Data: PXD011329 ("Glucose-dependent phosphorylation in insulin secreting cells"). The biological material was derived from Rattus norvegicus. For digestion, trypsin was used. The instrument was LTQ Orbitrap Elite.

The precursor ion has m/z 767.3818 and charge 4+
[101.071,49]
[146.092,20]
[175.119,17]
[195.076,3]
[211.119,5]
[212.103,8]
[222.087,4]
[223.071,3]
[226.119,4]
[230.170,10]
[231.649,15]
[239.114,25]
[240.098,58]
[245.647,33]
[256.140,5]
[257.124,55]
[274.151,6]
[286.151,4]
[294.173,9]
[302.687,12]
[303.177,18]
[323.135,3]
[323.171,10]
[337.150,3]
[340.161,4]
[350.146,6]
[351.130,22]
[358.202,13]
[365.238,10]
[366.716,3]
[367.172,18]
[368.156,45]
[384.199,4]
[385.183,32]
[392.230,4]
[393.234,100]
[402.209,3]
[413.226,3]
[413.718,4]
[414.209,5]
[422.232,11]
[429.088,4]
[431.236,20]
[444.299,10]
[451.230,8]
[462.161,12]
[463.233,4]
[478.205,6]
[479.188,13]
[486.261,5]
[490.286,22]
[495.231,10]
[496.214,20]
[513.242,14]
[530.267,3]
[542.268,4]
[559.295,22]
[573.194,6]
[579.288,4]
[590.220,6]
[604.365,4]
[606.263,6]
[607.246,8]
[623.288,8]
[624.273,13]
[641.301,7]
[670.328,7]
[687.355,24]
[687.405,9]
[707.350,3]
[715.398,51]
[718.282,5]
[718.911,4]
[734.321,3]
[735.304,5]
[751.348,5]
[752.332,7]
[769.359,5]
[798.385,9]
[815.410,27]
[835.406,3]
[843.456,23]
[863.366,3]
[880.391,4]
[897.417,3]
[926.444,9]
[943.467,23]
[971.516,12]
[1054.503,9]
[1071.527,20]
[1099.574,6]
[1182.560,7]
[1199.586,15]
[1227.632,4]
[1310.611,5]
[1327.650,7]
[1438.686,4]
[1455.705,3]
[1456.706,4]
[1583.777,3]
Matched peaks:
175.119 → y(1) +R
303.177 → y(2) +Q
431.236 → y(3) +Q
559.295 → y(4) +Q
687.355 → y(5) +Q
815.410 → y(6) +Q
943.467 → y(7) +Q
1071.527 → y(8) +Q
1199.586 → y(9) +Q
1327.650 → y(10) +Q
1455.705 → y(11) +Q
1583.777 → y(12) +Q
393.234 → b(1) +[TMT6plex]-Y
490.286 → b(2) +P
715.398 → b(4) +PQ
843.456 → b(5) +Q
971.516 → b(6) +Q
1099.574 → b(7) +Q
1227.632 → b(8) +Q
286.151 → y(2)-NH3
413.226 → y(3)-H2O
414.209 → y(3)-NH3
542.268 → y(4)-NH3
670.328 → y(5)-NH3
798.385 → y(6)-NH3
926.444 → y(7)-NH3
1054.503 → y(8)-NH3
1182.560 → y(9)-NH3
1310.611 → y(10)-NH3
1438.686 → y(11)-NH3
365.238 → a(1)
687.405 → a(4)
323.171 → int. PPQ
385.183 → int. QQQ
451.230 → int. PPQQ
513.242 → int. QQQQ
579.288 → int. PPQQQ
707.350 → int. PPQQQQ
101.071 → imm. Q
230.170 → cleaved tag
1456.706 → y(11) isotope
Sequence: [TMT6plex]-YPPQQQQQQQQQQQQQQQQQQR (99%)
Modifications: a TMT 6/10/11-plex tag on the N-terminus
Monoisotopic mass: 3065.4979 Da
Precursor mass error: +0.1 ppm
Explained intensity: 52%
Backbone bonds with an ion: 19 of 21
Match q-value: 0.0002
Protein: AT-rich interaction domain 1A (Arid1a, D4A3E3)
Protein's organism: Rattus norvegicus